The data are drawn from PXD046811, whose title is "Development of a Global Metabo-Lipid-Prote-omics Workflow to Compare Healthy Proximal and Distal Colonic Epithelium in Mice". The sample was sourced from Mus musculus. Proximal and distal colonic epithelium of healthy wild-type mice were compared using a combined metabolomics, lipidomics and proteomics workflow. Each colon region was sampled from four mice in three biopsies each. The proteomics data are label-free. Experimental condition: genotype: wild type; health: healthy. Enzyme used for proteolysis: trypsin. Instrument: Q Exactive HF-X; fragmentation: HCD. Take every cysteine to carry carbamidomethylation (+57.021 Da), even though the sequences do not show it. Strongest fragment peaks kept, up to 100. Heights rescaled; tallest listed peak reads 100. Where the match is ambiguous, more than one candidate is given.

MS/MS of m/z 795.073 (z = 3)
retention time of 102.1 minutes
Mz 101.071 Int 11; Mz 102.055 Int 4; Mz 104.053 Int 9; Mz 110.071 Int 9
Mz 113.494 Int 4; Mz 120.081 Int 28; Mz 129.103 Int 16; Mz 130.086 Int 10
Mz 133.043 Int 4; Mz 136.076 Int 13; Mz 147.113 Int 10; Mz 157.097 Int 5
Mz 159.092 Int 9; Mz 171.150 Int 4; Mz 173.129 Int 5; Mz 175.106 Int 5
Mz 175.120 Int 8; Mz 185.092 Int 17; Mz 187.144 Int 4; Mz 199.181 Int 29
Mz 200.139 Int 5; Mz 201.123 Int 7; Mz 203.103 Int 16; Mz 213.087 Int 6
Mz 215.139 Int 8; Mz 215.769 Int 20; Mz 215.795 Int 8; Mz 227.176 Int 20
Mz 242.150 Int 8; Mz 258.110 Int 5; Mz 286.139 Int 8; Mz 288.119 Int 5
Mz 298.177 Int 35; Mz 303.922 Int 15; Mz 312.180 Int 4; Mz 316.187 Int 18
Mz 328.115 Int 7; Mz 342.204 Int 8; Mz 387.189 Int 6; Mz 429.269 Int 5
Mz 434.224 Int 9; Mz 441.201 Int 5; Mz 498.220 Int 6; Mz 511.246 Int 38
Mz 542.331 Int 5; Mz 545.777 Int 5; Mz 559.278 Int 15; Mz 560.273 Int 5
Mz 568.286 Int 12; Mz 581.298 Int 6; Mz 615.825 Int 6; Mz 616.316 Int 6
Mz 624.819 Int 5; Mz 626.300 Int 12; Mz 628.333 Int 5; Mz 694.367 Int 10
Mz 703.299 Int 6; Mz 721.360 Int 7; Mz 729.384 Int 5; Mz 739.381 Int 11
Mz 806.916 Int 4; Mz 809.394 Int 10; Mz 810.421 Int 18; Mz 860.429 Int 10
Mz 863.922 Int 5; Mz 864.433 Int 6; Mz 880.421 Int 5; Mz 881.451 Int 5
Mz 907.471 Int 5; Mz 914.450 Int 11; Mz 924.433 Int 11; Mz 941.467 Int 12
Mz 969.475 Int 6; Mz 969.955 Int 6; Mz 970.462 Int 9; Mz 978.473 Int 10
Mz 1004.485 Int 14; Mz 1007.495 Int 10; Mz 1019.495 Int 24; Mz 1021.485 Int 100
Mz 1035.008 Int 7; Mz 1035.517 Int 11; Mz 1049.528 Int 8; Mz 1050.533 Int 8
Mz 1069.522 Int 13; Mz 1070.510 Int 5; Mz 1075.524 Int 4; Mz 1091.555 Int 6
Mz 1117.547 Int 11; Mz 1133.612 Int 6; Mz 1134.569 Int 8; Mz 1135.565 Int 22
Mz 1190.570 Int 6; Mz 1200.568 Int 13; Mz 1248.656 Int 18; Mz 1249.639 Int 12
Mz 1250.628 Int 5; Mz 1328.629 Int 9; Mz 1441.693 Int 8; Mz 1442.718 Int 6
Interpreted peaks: {"y1+ +K": 147.11, "y4+ +DAT": 434.22, "y5+ +F": 581.30, "y7+ +DL": 809.39, "y8+ +D": 924.43, "y9+ +P": 1021.49, "y9++": 511.25, "y10+ +I": 1134.57, "b2+ +LL": 227.18, "b3+ +D": 342.20, "b10+": 1135.57, "b10++": 568.29, "b11+ +L": 1248.66, "y1-H2O+": 129.10, "y1-NH3+": 130.09, "y19-H2O++": 1069.52, "b10-H2O+": 1117.55, "b10-H2O++": 559.28, "b11-H2O++": 615.83, "b11-NH3++": 616.32, "a2+": 199.18, "internal DAT": 288.12, "internal PDD": 328.12, "internal IPDD": 441.20, "internal PDDLFD": 703.30, "Q immonium": 101.07, "F immonium": 120.08, "Y immonium": 136.08}
Possible peptides: {"LLDYSDKQATLIPDDLFDATK with an M+1 precursor": "90%"}
Mods: none
Matched intensity: 42%
Protein: Leucine-rich repeat-containing protein 40 (Lrrc40, Q9CRC8)
Position in protein: 403-423
Species: Mus musculus